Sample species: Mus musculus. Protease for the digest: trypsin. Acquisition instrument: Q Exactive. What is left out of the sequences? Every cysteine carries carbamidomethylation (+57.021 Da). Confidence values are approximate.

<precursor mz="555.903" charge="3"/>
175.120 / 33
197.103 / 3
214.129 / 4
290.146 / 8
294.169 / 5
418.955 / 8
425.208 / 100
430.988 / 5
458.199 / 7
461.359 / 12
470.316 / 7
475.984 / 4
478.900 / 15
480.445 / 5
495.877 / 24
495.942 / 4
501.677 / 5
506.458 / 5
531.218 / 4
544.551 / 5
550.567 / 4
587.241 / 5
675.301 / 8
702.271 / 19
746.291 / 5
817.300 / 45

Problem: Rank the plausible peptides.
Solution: GREDEDDHRHEDR
Probability correct: 99%

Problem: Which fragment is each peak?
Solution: 175.120 (y1); 197.103 (b2-NH3); 214.129 (b2); 290.146 (y2); 294.169 (internal HR); 425.208 (y6++); 458.199 (b4); 587.241 (b5); 702.271 (b6); 746.291 (b12++); 817.300 (b7)

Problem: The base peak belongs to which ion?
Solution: The peak at m/z 425.208 is the ion y6++, which here means the last 6 residues (HRHEDR), charge 2+.